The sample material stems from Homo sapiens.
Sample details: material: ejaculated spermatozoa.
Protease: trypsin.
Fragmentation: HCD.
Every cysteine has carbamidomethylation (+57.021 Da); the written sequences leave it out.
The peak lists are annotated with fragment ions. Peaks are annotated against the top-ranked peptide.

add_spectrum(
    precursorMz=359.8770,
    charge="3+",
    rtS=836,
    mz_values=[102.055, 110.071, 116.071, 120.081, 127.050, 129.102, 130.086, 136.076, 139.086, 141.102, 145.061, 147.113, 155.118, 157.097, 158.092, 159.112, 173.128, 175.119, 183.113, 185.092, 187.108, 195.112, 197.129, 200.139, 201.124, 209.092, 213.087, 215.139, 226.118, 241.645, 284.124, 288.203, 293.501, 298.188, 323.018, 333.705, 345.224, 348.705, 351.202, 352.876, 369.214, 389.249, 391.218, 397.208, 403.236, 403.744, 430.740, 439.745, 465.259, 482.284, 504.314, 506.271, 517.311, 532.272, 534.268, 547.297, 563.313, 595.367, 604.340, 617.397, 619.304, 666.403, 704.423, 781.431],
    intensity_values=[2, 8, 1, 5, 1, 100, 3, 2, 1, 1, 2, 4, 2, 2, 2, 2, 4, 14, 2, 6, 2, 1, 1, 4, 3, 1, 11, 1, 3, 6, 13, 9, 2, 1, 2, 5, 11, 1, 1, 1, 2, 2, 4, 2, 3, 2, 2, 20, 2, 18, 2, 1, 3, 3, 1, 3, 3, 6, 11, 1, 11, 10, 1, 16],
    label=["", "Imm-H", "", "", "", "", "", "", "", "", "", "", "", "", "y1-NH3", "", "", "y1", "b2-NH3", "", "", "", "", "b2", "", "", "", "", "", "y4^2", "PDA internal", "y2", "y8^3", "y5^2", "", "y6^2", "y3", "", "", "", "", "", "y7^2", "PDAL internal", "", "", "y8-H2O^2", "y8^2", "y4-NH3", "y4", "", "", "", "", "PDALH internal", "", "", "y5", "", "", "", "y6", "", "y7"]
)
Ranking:
1) AKPDALHGLR	99%
Monoisotopic mass: 1076.6091 Da; Error: +0.1 ppm; Explained intensity: 42%; Cleavages seen: 8 of 9; Organism: Homo sapiens; Order not shown by the fragments: A1-K2